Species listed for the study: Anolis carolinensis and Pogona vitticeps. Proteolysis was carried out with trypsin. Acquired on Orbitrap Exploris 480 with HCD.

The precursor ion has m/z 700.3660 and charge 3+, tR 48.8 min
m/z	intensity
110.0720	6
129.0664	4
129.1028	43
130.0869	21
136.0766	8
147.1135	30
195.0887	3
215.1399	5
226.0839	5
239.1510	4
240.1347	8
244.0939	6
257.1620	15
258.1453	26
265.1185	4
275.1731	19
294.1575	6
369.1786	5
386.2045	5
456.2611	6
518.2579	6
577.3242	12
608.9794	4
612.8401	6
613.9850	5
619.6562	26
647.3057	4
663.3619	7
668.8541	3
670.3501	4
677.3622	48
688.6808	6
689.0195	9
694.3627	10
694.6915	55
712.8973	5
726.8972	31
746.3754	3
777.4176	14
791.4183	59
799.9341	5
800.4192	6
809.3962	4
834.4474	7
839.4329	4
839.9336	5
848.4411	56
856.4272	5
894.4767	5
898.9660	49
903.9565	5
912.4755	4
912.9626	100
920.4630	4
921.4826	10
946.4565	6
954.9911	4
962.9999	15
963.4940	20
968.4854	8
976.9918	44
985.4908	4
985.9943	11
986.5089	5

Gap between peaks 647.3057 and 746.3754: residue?
Difference 99.0697, in line with valine (V) (residue mass 99.0684).

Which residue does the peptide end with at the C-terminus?
Lysine (K)

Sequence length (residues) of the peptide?
Its length is 17 residues.

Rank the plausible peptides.
LEQRVRELEAEVENEQK (prob. 0.99)

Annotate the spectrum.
[(147.1135, "y1"), (275.1731, "y2"), (518.2579, "y4"), (647.3057, "y5"), (746.3754, "y6"), (946.4565, "y8"), (619.6562, "y15^3+"), (456.2611, "b7^2+"), (577.3242, "b9^2+"), (612.8401, "b10^2+"), (677.3622, "b11^2+"), (726.8972, "b12^2+"), (791.4183, "b13^2+"), (848.4411, "b14^2+"), (912.9626, "b15^2+"), (976.9918, "b16^2+"), (129.1028, "y1-18"), (130.0869, "y1-17"), (257.1620, "y2-18"), (258.1453, "y2-17"), (386.2045, "y3-18"), (920.4630, "y15-17^2+"), (894.4767, "b7-17"), (668.8541, "b11-17^2+"), (839.4329, "b14-18^2+"), (839.9336, "b14-17^2+"), (903.9565, "b15-18^2+"), (968.4854, "b16-17^2+"), (215.1399, "a2"), (694.3627, "precursor-18^3+"), (694.6915, "precursor-17^3+"), (226.0839, "int. EN-18"), (244.0939, "int. EN")]